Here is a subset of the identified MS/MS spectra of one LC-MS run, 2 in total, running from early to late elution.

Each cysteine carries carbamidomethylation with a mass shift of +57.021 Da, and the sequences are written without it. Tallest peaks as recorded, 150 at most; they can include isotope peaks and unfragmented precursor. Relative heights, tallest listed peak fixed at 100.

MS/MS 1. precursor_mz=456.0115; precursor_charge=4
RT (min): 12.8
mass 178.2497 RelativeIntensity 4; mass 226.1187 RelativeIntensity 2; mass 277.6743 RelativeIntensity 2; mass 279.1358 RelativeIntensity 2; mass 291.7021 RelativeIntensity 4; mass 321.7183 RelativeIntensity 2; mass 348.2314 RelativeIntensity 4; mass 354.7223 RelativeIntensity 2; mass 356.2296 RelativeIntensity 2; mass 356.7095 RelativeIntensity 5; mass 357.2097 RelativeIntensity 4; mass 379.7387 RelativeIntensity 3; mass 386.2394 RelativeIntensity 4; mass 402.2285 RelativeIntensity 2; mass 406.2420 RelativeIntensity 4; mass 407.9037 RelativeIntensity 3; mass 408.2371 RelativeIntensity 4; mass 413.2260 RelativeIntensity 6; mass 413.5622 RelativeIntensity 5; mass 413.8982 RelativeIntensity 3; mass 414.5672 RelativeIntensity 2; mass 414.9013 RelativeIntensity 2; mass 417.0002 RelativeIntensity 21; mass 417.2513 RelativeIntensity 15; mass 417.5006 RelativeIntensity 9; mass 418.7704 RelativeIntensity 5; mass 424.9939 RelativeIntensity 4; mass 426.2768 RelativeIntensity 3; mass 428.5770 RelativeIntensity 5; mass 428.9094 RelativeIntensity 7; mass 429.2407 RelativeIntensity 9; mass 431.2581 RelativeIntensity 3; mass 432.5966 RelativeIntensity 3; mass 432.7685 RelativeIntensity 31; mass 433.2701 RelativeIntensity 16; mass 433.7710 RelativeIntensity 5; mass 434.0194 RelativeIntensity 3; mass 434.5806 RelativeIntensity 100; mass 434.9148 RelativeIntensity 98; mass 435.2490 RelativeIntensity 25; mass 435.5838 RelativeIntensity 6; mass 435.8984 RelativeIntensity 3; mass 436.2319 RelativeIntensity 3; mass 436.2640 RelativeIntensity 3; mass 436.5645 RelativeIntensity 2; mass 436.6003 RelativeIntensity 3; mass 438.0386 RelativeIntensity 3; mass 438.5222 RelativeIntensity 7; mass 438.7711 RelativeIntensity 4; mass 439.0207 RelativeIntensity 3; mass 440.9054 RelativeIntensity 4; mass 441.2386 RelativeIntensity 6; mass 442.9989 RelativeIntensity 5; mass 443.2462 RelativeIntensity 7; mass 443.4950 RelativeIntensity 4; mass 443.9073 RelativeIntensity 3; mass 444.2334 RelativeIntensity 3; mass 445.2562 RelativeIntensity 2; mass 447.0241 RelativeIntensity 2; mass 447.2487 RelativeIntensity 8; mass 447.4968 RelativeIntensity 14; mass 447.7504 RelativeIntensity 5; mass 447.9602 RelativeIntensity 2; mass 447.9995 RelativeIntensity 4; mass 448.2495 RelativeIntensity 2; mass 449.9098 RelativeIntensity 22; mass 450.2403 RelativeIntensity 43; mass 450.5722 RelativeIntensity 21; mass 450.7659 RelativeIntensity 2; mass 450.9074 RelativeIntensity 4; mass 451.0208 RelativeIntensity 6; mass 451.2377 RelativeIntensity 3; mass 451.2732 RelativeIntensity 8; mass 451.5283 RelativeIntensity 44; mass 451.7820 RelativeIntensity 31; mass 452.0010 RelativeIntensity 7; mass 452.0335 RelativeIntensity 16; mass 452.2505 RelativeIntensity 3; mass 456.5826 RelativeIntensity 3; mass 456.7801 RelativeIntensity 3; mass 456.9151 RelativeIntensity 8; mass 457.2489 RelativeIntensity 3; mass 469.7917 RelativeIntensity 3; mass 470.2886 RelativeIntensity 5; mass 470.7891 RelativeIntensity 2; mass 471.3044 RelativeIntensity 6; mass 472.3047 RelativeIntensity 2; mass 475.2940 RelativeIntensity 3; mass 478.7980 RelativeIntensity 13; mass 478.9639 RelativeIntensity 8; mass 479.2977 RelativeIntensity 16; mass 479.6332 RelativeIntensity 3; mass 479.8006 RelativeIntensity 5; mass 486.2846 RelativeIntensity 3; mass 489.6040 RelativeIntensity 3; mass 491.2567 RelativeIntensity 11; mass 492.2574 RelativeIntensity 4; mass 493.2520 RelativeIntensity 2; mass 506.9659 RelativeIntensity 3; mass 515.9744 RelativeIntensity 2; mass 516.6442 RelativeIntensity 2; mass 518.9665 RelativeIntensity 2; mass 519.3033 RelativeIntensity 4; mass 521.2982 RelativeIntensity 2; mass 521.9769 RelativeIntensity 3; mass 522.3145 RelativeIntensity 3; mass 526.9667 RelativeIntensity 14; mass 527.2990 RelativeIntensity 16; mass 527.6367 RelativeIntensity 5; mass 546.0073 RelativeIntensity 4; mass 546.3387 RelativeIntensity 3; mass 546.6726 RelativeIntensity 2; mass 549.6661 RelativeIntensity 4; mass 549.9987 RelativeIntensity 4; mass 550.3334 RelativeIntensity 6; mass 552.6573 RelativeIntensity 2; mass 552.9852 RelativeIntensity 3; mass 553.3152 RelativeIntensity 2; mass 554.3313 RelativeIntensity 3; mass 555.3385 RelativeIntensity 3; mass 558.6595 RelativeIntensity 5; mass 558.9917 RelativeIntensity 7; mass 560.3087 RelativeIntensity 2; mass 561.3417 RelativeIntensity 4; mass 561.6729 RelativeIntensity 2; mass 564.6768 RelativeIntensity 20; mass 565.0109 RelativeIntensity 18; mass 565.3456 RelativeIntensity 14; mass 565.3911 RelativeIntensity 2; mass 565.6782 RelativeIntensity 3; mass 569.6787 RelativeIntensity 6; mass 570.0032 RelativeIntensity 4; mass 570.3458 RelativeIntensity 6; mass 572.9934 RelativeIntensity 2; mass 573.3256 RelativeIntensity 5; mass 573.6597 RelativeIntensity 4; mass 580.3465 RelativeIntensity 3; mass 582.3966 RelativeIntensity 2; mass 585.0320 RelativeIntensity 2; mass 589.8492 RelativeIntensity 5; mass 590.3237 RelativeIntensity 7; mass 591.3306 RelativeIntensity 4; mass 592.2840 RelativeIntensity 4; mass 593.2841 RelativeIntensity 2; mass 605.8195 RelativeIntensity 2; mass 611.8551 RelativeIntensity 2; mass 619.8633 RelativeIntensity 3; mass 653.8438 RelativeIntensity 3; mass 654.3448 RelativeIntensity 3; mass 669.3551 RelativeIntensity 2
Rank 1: NKIKEENEKKKGKTF
Conf.: high, 90%
Formula: C80H137N23O25 | Bonds covered: 9 of 14 | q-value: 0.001
Assigned peaks: 226.1187 -> b2-NH3, 354.7223 -> y6++, 356.2296 -> b3, 418.7704 -> y7++, 452.2505 -> y4, 493.2520 -> b8++, 518.9665 -> b13+++, 519.3033 -> b13+++ M+1, 526.9667 -> y13+++, 527.2990 -> y13+++ M+1, 527.6367 -> y13+++ M+2, 552.6573 -> b14+++, 580.3465 -> y5, 669.3551 -> y11++

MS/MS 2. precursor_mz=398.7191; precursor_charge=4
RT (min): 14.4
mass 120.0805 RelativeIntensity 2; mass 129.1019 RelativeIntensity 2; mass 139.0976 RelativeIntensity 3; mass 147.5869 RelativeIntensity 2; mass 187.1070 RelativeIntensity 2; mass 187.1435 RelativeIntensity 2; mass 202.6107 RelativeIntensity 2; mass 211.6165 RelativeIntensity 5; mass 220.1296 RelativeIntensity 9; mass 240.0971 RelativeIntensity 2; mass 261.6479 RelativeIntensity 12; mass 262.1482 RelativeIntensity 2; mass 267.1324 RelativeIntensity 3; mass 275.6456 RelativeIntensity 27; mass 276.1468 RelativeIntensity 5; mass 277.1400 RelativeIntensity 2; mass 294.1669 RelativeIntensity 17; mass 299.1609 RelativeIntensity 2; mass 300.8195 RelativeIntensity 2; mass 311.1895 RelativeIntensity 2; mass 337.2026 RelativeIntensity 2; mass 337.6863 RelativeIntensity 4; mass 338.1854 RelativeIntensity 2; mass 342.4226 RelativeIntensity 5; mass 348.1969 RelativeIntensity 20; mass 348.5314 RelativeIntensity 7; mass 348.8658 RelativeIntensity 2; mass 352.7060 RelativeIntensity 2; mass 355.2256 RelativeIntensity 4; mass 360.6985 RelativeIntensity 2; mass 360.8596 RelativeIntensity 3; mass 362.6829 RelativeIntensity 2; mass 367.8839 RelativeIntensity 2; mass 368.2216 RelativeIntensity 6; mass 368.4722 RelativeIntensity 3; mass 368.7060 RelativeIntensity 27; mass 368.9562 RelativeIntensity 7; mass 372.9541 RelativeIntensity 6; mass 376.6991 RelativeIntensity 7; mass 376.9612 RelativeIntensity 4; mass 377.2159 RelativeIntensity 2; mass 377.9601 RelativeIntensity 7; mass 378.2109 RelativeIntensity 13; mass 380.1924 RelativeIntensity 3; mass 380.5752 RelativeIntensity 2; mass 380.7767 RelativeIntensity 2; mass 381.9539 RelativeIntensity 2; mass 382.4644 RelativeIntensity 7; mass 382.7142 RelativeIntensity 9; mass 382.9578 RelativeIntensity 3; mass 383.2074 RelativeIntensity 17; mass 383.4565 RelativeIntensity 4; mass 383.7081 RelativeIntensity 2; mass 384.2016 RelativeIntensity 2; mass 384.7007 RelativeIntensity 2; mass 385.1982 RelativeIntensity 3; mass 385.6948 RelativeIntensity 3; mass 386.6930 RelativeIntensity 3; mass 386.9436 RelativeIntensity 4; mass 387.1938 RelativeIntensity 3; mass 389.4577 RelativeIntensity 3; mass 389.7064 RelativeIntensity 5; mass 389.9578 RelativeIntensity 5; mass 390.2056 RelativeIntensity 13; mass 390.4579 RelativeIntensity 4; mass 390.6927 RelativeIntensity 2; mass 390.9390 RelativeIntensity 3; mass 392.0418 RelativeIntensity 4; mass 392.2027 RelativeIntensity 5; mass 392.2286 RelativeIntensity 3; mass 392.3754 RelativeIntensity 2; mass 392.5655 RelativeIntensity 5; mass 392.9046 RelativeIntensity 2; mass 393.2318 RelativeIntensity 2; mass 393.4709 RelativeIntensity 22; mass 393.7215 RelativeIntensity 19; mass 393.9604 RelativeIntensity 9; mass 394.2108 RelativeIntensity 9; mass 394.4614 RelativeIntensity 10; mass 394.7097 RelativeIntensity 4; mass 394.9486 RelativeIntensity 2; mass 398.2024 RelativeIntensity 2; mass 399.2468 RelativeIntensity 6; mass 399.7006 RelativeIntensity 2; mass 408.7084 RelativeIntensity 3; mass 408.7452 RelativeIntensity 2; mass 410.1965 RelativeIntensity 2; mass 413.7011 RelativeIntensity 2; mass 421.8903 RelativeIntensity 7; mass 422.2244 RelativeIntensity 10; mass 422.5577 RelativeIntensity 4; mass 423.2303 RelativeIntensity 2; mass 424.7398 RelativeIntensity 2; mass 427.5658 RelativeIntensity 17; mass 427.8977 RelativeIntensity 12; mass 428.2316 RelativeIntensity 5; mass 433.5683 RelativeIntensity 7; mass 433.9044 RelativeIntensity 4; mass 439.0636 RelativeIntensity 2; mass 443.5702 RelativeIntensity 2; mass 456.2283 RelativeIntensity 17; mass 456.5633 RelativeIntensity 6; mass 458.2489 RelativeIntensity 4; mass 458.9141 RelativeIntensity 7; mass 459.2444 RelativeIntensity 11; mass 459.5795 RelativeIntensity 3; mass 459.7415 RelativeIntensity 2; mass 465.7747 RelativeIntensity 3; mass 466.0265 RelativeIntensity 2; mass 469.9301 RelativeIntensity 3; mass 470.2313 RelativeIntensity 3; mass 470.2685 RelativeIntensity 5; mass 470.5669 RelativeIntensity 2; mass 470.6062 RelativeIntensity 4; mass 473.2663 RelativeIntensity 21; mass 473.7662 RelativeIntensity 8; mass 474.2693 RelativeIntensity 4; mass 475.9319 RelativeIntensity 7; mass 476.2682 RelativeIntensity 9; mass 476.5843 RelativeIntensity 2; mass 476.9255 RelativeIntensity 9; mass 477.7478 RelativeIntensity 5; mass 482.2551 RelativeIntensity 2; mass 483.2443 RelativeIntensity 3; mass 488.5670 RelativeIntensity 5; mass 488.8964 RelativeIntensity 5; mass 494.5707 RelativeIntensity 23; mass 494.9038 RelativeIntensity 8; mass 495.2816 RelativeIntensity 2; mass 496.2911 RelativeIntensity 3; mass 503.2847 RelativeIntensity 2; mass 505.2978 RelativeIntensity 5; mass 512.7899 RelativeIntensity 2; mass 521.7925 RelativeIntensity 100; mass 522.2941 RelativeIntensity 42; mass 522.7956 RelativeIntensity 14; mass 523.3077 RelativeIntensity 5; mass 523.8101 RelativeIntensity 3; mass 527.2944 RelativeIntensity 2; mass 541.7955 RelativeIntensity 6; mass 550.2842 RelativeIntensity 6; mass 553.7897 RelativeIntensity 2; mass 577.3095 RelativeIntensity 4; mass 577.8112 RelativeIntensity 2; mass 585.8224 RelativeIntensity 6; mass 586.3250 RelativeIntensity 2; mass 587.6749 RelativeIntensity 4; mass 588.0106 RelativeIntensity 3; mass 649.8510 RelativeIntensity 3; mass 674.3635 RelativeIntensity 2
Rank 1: RHQQPPYVPRRAS
Conf.: high, 90%
Formula: C69H110N26O18 | Bonds covered: 5 of 12 | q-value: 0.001
Assigned peaks: 147.5869 -> b2++, 202.6107 -> b3-H2O++, 211.6165 -> b3++, 267.1324 -> b4-NH3++, 275.6456 -> b4++, 276.1468 -> b4++ M+1, 277.1400 -> b2-NH3, 294.1669 -> b2, 348.1969 -> y9+++, 348.5314 -> y9+++ M+1, 348.8658 -> y9+++ M+2, 394.4614 -> precursor-NH3++++, 394.7097 -> precursor-NH3++++ M+1, 422.2244 -> b3, 423.2303 -> b3 M+1, 424.7398 -> y7++, 433.5683 -> y11+++, 433.9044 -> y11+++ M+1, 473.2663 -> y8++, 473.7662 -> y8++ M+1, 474.2693 -> y8++ M+2, 512.7899 -> y9-H2O++, 521.7925 -> y9++, 522.2941 -> y9++ M+1, 522.7956 -> y9++ M+2, 550.2842 -> b4, 577.3095 -> y10-NH3++, 577.8112 -> y10-NH3++ M+1, 585.8224 -> y10++, 586.3250 -> y10++ M+1, 649.8510 -> y11++

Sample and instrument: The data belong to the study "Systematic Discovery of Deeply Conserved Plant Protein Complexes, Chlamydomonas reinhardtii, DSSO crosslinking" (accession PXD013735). The specimen is from Chlamydomonas reinhardtii. Native lysate fractionated on BioSep SEC-s-4000; fractions crosslinked with 0.5 mM DSSO for 1 h, ultrafiltered, reduced/alkylated, digested with trypsin or chymotrypsin, C18 desalted; Orbitrap Fusion Lumos, 135 min data-dependent MS2 (CID) and MS3 (HCD) crosslink method. Recorded for this sample: run type: fraction series; strain: UTEX 90; material: whole-cell native extract; treatment: DSSO crosslinking (0.5 mM, 1 hour); extract: size exclusion chromatography fraction of native extract; fraction: SEC fraction 13. The proteins had been digested by chymotrypsin. Recorded with CID fragmentation (instrument: Orbitrap Fusion Lumos).